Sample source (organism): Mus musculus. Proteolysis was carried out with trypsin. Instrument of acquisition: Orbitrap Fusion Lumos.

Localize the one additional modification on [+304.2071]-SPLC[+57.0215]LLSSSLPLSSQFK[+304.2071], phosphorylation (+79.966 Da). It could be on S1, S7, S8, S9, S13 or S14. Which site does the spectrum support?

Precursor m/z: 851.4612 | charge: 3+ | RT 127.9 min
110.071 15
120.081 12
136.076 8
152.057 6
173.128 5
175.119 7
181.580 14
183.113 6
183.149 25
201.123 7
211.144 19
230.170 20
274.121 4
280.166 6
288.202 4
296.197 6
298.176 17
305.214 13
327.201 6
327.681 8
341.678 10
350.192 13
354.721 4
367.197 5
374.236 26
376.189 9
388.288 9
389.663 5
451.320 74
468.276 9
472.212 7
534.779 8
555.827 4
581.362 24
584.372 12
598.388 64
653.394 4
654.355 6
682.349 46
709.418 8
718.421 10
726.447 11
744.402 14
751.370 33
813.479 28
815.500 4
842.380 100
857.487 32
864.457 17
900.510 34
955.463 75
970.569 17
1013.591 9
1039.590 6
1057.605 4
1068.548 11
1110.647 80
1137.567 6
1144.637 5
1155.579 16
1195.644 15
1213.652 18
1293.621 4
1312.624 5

The ion evidence from b3 at 682.349, b4 at 842.380 and b5 at 955.463 matches a modified S1 and not a modification on S7. What is seen for b3 at 682.349, b4 at 842.380 and b5 at 955.463 fits S1 and does not fit S8. The ions b3 at 682.349, b4 at 842.380 and b5 at 955.463 fit S1 and not S9. Answer: S1 ([+304.2071]-S[+79.9663]PLC[+57.0215]LLSSSLPLSSQFK[+304.2071]).

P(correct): 0.99
Peak labels: 842.38 (b4), 1110.65 (y7), 955.46 (b5), 451.32 (y1), 598.39 (y2), 682.35 (b3), 900.51 (y5), 857.49 (b5-H3PO4), 813.48 (y4), 183.15 (int. PL-CO), 581.36 (y2-NH3), 211.14 (int. PL), 298.18 (int. SLP), 970.57 (b6-H3PO4), 1155.58 (b7), 744.40 (b4-H3PO4), 305.21 (cleaved tag), 584.37 (b3-H3PO4), 120.08 (immonium F), 1068.55 (b6), 726.45 (y3), 1013.59 (y6), 709.42 (y3-NH3), 201.12 (int. LS), 472.21 (b1), 654.36 (a3), 280.17 (int. SLP-H2O), 183.11 (int. LS-H2O), 1137.57 (b7-H2O), 1144.64 (b8-H3PO4), 173.13 (int. LS-CO), 274.12 (int. LC[+57.0215]), 555.83 (y7^2), 1057.61 (b7-H3PO4)